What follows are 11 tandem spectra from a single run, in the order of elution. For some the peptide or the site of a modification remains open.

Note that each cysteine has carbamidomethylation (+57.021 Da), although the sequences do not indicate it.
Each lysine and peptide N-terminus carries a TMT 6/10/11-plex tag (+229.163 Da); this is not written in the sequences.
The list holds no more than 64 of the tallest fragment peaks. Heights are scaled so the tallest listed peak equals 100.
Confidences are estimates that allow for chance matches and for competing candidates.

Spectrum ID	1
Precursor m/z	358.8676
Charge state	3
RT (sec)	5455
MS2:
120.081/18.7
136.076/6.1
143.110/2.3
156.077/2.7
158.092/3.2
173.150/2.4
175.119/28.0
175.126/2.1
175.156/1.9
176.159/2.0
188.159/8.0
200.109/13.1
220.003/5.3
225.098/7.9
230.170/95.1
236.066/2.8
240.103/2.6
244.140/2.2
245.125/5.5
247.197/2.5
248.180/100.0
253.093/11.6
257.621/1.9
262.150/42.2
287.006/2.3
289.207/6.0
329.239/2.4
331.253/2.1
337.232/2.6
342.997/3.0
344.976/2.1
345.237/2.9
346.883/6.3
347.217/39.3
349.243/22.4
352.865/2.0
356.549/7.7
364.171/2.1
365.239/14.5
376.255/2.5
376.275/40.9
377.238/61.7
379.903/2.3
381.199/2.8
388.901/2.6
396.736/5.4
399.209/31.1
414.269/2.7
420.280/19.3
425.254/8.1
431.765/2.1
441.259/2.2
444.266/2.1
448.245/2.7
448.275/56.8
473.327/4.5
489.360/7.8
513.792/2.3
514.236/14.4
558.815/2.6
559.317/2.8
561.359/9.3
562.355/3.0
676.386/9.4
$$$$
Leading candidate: FALDHSR (prob. 0.99)
Calculated monoisotopic mass: 1073.5821 Da
Matched intensity: 58%
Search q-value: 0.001
Neutral mass: 1073.581 Da
Fragment matches:
m/z 175.119: y1
m/z 262.150: y2
m/z 399.209: y3
m/z 200.109: y3++
m/z 514.236: y4
m/z 257.621: y4++
m/z 377.238: b1
m/z 448.275: b2
m/z 561.359: b3
m/z 676.386: b4
m/z 158.092: y1-NH3
m/z 244.140: y2-H2O
m/z 245.125: y2-NH3
m/z 381.199: y3-H2O
m/z 349.243: a1
m/z 420.280: a2
m/z 352.865: precursor-H2O+++
m/z 225.098: int HS
m/z 253.093: int DH
m/z 120.081: immonium F
m/z 230.170: cleaved tag

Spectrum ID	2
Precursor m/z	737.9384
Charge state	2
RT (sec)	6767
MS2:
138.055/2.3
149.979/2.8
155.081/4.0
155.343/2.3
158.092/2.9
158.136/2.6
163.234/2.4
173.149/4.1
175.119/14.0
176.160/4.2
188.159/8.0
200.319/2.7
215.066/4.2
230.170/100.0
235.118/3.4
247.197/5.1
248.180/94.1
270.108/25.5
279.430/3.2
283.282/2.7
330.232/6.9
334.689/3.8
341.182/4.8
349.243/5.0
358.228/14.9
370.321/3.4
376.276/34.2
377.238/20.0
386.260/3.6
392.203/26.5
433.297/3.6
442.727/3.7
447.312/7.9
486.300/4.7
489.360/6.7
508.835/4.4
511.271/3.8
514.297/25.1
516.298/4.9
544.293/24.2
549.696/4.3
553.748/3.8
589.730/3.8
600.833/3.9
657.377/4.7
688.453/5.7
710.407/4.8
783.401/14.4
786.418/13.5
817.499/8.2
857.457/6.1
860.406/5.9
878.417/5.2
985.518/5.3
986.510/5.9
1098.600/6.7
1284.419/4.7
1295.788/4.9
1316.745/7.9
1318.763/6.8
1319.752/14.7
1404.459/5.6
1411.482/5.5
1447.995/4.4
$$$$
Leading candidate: QGEIEAQIK with an M+1 precursor (prob. 0.99)
Calculated monoisotopic mass: 1472.8604 Da
Matched intensity: 37%
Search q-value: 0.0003
Source protein: Dystrophin (DMD, P11532)
Neutral mass: 1473.862 Da (M+1 peak)
Fragment matches:
m/z 376.276: y1
m/z 489.360: y2
m/z 688.453: y4
m/z 817.499: y5
m/z 358.228: b1
m/z 544.293: b3
m/z 657.377: b4
m/z 786.418: b5
m/z 857.457: b6
m/z 985.518: b7
m/z 1098.600: b8
m/z 330.232: a1
m/z 516.298: a3
m/z 230.170: cleaved tag

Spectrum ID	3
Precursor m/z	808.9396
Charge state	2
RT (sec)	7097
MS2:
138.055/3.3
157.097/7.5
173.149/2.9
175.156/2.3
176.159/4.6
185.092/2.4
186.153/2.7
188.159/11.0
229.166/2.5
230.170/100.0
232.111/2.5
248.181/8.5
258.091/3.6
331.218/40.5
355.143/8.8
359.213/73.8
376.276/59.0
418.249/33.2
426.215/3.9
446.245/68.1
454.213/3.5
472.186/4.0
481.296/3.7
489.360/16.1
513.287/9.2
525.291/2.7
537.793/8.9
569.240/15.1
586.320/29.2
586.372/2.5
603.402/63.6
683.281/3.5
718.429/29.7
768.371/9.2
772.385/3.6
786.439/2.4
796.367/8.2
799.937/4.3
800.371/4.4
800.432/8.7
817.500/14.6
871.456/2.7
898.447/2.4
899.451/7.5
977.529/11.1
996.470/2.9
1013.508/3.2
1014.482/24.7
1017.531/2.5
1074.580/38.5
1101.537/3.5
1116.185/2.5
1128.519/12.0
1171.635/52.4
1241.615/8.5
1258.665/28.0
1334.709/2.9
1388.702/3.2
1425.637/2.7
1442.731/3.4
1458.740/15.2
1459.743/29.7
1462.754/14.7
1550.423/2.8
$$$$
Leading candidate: ESPPCVDNLK (prob. 0.99)
Calculated monoisotopic mass: 1615.8645 Da
Matched intensity: 81%
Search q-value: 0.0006
Source protein: Calcium uptake protein 1, mitochondrial (MICU1, Q9BPX6)
Neutral mass: 1615.865 Da
Fragment matches:
m/z 376.276: y1
m/z 489.360: y2
m/z 603.402: y3
m/z 718.429: y4
m/z 817.500: y5
m/z 977.529: y6
m/z 1074.580: y7
m/z 537.793: y7++
m/z 1171.635: y8
m/z 586.320: y8++
m/z 1258.665: y9
m/z 359.213: b1
m/z 446.245: b2
m/z 899.451: b6
m/z 1014.482: b7
m/z 1128.519: b8
m/z 586.372: y3-NH3
m/z 525.291: b3-H2O
m/z 996.470: b7-H2O
m/z 331.218: a1
m/z 418.249: a2
m/z 871.456: a6
m/z 799.937: precursor-H2O++
m/z 800.432: precursor-NH3++
m/z 157.097: int SP-CO
m/z 185.092: int SP
m/z 258.091: int PC
m/z 355.143: int PPC
m/z 454.213: int PPCV
m/z 472.186: int PCVD
m/z 569.240: int PPCVD
m/z 683.281: int PPCVDN
m/z 230.170: cleaved tag

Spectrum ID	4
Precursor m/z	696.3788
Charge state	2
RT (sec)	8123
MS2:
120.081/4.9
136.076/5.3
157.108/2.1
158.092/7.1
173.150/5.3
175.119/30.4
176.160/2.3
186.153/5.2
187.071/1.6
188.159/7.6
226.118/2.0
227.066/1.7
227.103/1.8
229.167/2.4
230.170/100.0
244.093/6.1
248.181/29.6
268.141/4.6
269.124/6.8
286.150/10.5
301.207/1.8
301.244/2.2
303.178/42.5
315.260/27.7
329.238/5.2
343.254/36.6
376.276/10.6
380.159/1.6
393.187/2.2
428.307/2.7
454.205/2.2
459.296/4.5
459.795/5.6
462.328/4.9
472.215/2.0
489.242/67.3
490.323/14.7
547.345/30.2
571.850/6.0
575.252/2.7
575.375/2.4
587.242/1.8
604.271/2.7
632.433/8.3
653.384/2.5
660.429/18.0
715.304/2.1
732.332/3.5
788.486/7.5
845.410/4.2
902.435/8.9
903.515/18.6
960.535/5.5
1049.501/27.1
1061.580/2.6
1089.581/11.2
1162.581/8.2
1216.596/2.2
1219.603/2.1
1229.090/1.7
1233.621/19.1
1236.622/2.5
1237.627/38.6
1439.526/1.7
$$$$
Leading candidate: IFGIQDGEQR (prob. 0.99)
Calculated monoisotopic mass: 1390.7408 Da
Matched intensity: 72%
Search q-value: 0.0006
Source protein: Complement C3 (C3, P01024)
Neutral mass: 1390.743 Da
Fragment matches:
m/z 175.119: y1
m/z 303.178: y2
m/z 489.242: y4
m/z 604.271: y5
m/z 732.332: y6
m/z 845.410: y7
m/z 902.435: y8
m/z 1049.501: y9
m/z 343.254: b1
m/z 490.323: b2
m/z 547.345: b3
m/z 660.429: b4
m/z 788.486: b5
m/z 903.515: b6
m/z 960.535: b7
m/z 1089.581: b8
m/z 157.108: y1-H2O
m/z 158.092: y1-NH3
m/z 286.150: y2-NH3
m/z 472.215: y4-NH3
m/z 587.242: y5-NH3
m/z 715.304: y6-NH3
m/z 315.260: a1
m/z 462.328: a2
m/z 632.433: a4
m/z 1061.580: a8
m/z 187.071: int GE
m/z 244.093: int QD
m/z 120.081: immonium F
m/z 230.170: cleaved tag

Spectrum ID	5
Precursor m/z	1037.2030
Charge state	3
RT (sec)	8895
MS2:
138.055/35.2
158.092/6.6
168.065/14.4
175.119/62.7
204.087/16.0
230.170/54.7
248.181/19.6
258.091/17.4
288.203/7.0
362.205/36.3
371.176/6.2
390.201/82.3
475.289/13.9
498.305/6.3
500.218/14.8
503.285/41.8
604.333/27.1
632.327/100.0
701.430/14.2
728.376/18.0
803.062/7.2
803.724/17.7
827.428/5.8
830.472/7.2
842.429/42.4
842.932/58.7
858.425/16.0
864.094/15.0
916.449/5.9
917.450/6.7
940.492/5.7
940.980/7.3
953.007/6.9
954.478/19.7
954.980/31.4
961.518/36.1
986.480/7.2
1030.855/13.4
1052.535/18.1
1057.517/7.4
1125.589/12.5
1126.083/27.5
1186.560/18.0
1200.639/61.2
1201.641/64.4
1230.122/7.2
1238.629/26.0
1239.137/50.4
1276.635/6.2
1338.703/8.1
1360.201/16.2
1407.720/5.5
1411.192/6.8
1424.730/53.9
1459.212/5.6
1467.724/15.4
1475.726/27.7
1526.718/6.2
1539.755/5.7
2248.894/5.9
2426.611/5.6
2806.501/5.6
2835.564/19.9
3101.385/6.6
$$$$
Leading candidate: CLEPEGAAELRLDSHPCLEVTAAALR with an M+2 precursor (prob. 0.99)
Calculated monoisotopic mass: 3106.5742 Da
Matched intensity: 77%
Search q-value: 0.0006
Source protein: Aminopeptidase B (RNPEP, Q9H4A4)
Neutral mass: 3108.587 Da (M+2 peak)
Fragment matches:
m/z 175.119: y1
m/z 288.203: y2
m/z 701.430: y7
m/z 830.472: y8
m/z 1200.639: y11
m/z 1424.730: y13
m/z 1539.755: y14
m/z 961.518: y17++
m/z 1125.589: y21++
m/z 1238.629: y23++
m/z 390.201: b1
m/z 503.285: b2
m/z 632.327: b3
m/z 858.425: b5
m/z 986.480: b7
m/z 1057.517: b8
m/z 1186.560: b9
m/z 728.376: b11++
m/z 842.429: b13++
m/z 954.478: b15++
m/z 158.092: y1-NH3
m/z 953.007: y17-NH3++
m/z 1230.122: y23-NH3++
m/z 362.205: a1
m/z 475.289: a2
m/z 604.333: a3
m/z 1030.855: precursor-NH3+++
m/z 258.091: int PC
m/z 371.176: int PCL
m/z 498.305: int LRLD
m/z 500.218: int PCLE
m/z 230.170: cleaved tag
m/z 842.932: b13++ iso1
m/z 954.980: b15++ iso1
m/z 1126.083: y21++ iso1
m/z 1201.641: y11 iso1
m/z 1239.137: y23++ iso1

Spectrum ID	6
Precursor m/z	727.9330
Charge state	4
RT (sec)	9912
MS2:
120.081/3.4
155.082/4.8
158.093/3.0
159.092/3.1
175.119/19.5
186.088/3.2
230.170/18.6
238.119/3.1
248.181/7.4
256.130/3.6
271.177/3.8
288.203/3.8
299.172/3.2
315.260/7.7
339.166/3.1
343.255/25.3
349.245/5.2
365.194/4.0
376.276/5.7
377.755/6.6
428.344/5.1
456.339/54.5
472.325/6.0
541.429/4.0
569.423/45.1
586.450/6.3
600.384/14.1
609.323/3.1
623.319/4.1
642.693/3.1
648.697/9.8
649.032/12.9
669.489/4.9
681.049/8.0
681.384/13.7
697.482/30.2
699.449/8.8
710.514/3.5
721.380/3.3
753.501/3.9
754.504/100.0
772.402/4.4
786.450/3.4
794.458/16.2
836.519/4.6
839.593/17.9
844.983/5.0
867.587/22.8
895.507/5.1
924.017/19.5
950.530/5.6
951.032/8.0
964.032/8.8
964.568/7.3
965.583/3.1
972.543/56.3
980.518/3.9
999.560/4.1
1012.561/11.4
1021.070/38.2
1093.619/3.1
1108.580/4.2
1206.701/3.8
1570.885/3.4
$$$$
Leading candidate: LLLQGLPPGTTPQRLEQHVQALLR with an M+1 precursor (prob. 0.99)
Calculated monoisotopic mass: 2906.7021 Da
Matched intensity: 86%
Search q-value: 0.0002
Source protein: Protein mono-ADP-ribosyltransferase PARP10 (PARP10, Q53GL7)
Neutral mass: 2907.703 Da (M+1 peak)
Fragment matches:
m/z 175.119: y1
m/z 288.203: y2
m/z 472.325: y4
m/z 600.384: y5
m/z 699.449: y6
m/z 964.568: y8
m/z 1093.619: y9
m/z 1206.701: y10
m/z 794.458: y13++
m/z 844.983: y14++
m/z 895.507: y15++
m/z 924.017: y16++
m/z 972.543: y17++
m/z 648.697: y17+++
m/z 1021.070: y18++
m/z 681.049: y18+++
m/z 343.255: b1
m/z 456.339: b2
m/z 569.423: b3
m/z 697.482: b4
m/z 754.504: b5
m/z 867.587: b6
m/z 158.093: y1-NH3
m/z 271.177: y2-NH3
m/z 1570.885: y13-NH3
m/z 964.032: y17-NH3++
m/z 1012.561: y18-NH3++
m/z 315.260: a1
m/z 428.344: a2
m/z 541.429: a3
m/z 669.489: a4
m/z 839.593: a6
m/z 155.082: int PG
m/z 186.088: int QG
m/z 238.119: int PGT-H2O
m/z 256.130: int PGT
m/z 299.172: int LQG
m/z 365.194: int QHV
m/z 230.170: cleaved tag
m/z 649.032: y17+++ iso1
m/z 681.384: y18+++ iso1

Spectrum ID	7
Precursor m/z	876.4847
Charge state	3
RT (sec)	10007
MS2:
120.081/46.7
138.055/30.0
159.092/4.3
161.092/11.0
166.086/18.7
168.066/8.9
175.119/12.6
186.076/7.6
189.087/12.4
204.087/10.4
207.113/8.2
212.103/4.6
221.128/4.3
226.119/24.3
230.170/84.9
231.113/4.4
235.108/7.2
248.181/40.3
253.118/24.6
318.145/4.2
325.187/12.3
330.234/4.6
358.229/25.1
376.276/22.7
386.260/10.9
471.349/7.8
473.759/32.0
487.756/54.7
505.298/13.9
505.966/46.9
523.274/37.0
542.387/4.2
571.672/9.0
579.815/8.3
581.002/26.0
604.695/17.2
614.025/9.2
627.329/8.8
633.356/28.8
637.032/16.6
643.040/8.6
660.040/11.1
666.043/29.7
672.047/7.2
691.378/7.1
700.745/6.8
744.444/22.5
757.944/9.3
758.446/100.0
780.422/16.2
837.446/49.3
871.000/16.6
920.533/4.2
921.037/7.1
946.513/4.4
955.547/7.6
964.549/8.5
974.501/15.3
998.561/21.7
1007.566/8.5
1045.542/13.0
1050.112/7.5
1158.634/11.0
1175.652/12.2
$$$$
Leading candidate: QFQFGHALKPQVSSIFTSF (prob. 0.99)
Calculated monoisotopic mass: 2626.4313 Da
Matched intensity: 60%
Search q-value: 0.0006
Source protein: Alkyldihydroxyacetonephosphate synthase, peroxisomal (AGPS, O00116)
Neutral mass: 2626.432 Da
Fragment matches:
m/z 166.086: y1
m/z 253.118: y2
m/z 358.229: b1
m/z 505.298: b2
m/z 633.356: b3
m/z 780.422: b4
m/z 837.446: b5
m/z 974.501: b6
m/z 487.756: b6++
m/z 1045.542: b7
m/z 523.274: b7++
m/z 1158.634: b8
m/z 579.815: b8++
m/z 758.446: b9++
m/z 871.000: b11++
m/z 920.533: b12++
m/z 1007.566: b14++
m/z 235.108: y2-H2O
m/z 955.547: b13-NH3++
m/z 998.561: b14-H2O++
m/z 330.234: a1
m/z 946.513: a6
m/z 161.092: int TS-CO
m/z 189.087: int TS
m/z 226.119: int PQ
m/z 325.187: int PQV
m/z 471.349: int LK
m/z 542.387: int ALK
m/z 120.081: immonium F
m/z 230.170: cleaved tag
m/z 921.037: b12++ iso1

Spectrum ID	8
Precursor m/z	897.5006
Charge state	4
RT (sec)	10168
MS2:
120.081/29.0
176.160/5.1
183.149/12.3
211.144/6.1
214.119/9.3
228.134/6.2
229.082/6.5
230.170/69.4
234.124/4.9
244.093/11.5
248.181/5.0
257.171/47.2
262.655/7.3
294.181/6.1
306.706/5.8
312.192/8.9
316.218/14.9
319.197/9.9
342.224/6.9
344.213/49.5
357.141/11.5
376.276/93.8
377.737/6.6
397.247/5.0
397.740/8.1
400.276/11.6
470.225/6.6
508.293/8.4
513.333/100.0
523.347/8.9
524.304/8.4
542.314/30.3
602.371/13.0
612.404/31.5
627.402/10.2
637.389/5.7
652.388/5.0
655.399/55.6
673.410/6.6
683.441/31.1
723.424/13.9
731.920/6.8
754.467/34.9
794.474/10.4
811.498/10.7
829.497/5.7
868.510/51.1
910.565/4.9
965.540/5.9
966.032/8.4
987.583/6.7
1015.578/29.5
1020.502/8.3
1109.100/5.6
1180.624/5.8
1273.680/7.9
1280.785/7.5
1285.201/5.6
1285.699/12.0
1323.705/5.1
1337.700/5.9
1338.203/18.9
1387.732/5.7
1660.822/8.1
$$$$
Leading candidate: NPTIVNFPITN(deam)VDLREYLSEEVQAVHK with an M+2 precursor (prob. 0.70) or NPTIVNFPITNVDLREYLSEEVQAVHK with an M+3 precursor (prob. 0.20)
Source protein: Ubiquitin carboxyl-terminal hydrolase 39 (USP39, Q53GS9)
Neutral mass: 3585.973 Da (M+2 peak)
Fragment matches, taking the likeliest candidate:
m/z 376.276: y1
m/z 513.333: y2
m/z 257.171: y2++
m/z 612.404: y3
m/z 306.706: y3++
m/z 683.441: y4
m/z 342.224: y4++
m/z 811.498: y5
m/z 910.565: y6
m/z 965.540: y14++
m/z 1180.624: y18++
m/z 1285.699: y20++
m/z 344.213: b1
m/z 542.314: b3
m/z 655.399: b4
m/z 754.467: b5
m/z 868.510: b6
m/z 1015.578: b7
m/z 1109.100: b17++
m/z 1273.680: b20++
m/z 1338.203: b21++
m/z 1387.732: b22++
m/z 794.474: y5-NH3
m/z 397.740: y5-NH3++
m/z 524.304: b3-H2O
m/z 637.389: b4-H2O
m/z 316.218: a1
m/z 627.402: a4
m/z 987.583: a7
m/z 183.149: int PI-CO
m/z 211.144: int PI
m/z 214.119: int VN
m/z 228.134: int VQ
m/z 294.181: int PTI-H2O
m/z 312.192: int PTI
m/z 120.081: immonium F
m/z 230.170: cleaved tag

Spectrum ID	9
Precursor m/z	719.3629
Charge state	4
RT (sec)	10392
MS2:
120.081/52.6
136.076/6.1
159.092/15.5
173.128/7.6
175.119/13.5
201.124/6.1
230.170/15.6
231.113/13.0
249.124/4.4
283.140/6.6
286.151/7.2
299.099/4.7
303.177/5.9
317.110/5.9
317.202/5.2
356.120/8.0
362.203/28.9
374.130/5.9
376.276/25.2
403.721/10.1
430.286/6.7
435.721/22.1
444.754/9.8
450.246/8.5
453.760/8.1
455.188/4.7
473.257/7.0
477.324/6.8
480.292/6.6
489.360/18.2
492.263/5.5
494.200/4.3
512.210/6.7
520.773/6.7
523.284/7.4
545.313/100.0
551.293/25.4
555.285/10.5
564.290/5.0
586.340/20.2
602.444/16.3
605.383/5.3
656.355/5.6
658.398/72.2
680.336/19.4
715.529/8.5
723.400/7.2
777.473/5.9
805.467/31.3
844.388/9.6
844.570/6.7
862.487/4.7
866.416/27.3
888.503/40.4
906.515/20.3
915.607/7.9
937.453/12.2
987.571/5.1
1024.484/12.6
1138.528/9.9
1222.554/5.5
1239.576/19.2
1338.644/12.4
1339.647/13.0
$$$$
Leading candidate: SLDIFTVGGSGDGVVTNSAWETFQR with an M+2 precursor (prob. 0.99)
Calculated monoisotopic mass: 2871.4242 Da
Matched intensity: 65%
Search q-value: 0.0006
Source protein: Laminin subunit beta-1 (LAMB1, P07942)
Neutral mass: 2873.422 Da (M+2 peak)
Fragment matches:
m/z 175.119: y1
m/z 303.177: y2
m/z 450.246: y3
m/z 551.293: y4
m/z 680.336: y5
m/z 866.416: y6
m/z 937.453: y7
m/z 1024.484: y8
m/z 1138.528: y9
m/z 1239.576: y10
m/z 1338.644: y11
m/z 317.202: b1
m/z 430.286: b2
m/z 545.313: b3
m/z 658.398: b4
m/z 805.467: b5
m/z 906.515: b6
m/z 286.151: y2-NH3
m/z 1222.554: y10-NH3
m/z 888.503: b6-H2O
m/z 987.571: b7-H2O
m/z 777.473: a5
m/z 173.128: int TV-CO
m/z 201.124: int TV
m/z 231.113: int FT-H2O
m/z 249.124: int FT
m/z 317.110: int GSGD
m/z 120.081: immonium F
m/z 159.092: immonium W
m/z 230.170: cleaved tag
m/z 1339.647: y11 iso1

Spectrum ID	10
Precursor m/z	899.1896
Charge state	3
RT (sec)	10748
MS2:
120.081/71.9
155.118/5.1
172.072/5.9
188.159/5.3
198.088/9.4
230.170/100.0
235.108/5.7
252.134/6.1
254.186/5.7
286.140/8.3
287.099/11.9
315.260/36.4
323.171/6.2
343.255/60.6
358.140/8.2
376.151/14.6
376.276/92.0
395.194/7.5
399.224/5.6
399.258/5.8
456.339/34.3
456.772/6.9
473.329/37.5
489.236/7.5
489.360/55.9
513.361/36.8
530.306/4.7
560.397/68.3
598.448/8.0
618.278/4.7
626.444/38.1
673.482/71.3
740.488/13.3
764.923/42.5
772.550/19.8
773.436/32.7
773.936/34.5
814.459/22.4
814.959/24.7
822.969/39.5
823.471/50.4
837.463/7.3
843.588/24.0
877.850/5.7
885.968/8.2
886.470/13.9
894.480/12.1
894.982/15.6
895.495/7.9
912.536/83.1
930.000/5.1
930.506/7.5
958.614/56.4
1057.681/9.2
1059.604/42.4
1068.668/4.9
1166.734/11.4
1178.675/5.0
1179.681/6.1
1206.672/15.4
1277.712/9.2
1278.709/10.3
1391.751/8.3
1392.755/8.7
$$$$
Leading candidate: IIGINGDFFANM(ox)VVDAVLAIK with an M+1 precursor (prob. 0.90)
Calculated monoisotopic mass: 2693.5232 Da
Matched intensity: 68%
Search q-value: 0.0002
Source protein: T-complex protein 1 subunit alpha (TCP1, P17987)
Neutral mass: 2694.547 Da (M+1 peak)
Fragment matches:
m/z 376.276: y1
m/z 489.360: y2
m/z 560.397: y3
m/z 673.482: y4
m/z 772.550: y5
m/z 843.588: y6
m/z 958.614: y7
m/z 1057.681: y8
m/z 343.255: b1
m/z 456.339: b2
m/z 513.361: b3
m/z 626.444: b4
m/z 740.488: b5
m/z 912.536: b7
m/z 1059.604: b8
m/z 1206.672: b9
m/z 1277.712: b10
m/z 1391.751: b11
m/z 315.260: a1
m/z 598.448: a4
m/z 1178.675: a9
m/z 172.072: int NG
m/z 286.140: int VDA
m/z 287.099: int NGD
m/z 399.224: int DAVL
m/z 120.081: immonium F
m/z 230.170: cleaved tag
m/z 1179.681: a9 iso1
m/z 1278.709: b10 iso1
m/z 1392.755: b11 iso1

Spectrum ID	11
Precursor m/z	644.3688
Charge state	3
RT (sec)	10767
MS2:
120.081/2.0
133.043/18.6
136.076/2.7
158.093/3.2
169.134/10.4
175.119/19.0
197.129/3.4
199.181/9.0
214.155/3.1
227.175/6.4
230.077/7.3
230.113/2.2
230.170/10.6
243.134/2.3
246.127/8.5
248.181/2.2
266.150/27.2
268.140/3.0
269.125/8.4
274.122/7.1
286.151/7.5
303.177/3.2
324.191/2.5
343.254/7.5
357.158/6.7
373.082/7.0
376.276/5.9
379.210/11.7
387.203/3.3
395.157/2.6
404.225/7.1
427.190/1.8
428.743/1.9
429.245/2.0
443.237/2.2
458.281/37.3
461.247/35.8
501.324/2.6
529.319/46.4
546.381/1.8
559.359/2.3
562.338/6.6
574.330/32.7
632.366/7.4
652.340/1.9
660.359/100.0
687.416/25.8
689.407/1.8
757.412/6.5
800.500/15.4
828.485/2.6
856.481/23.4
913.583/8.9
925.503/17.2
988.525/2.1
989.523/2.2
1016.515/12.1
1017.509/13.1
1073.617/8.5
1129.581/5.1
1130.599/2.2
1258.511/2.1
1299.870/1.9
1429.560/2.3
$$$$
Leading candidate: LDAMPVCLLLLGTQR with an M+2 precursor (prob. 0.99)
Calculated monoisotopic mass: 1928.0790 Da
Matched intensity: 76%
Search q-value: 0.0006
Source protein: Vacuolar fusion protein MON1 homolog B (MON1B, Q7L1V2)
Neutral mass: 1930.085 Da (M+2 peak)
Fragment matches:
m/z 175.119: y1
m/z 303.177: y2
m/z 404.225: y3
m/z 461.247: y4
m/z 574.330: y5
m/z 687.416: y6
m/z 800.500: y7
m/z 913.583: y8
m/z 1073.617: y9
m/z 343.254: b1
m/z 458.281: b2
m/z 529.319: b3
m/z 660.359: b4
m/z 757.412: b5
m/z 856.481: b6
m/z 1016.515: b7
m/z 158.093: y1-NH3
m/z 286.151: y2-NH3
m/z 387.203: y3-NH3
m/z 443.237: y4-H2O
m/z 501.324: a3
m/z 632.366: a4
m/z 828.485: a6
m/z 169.134: int PV-CO
m/z 197.129: int PV
m/z 199.181: int LL-CO
m/z 227.175: int LL
m/z 230.113: int TQ
m/z 246.127: int CL-CO
m/z 274.122: int CL
m/z 357.158: int PVC
m/z 133.043: immonium C(cam)
m/z 230.170: cleaved tag

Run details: The sample was sourced from Homo sapiens. Sample details: material: lung tissue; clinical group: never-smoker lung adenocarcinoma without EGFR or ALK alteration; extract: tryptic peptides, high-pH reversed-phase fraction, global proteome; fraction: 4. Proteolysis was carried out with trypsin. The fragmentation method was HCD, and the measurements were made on Q Exactive.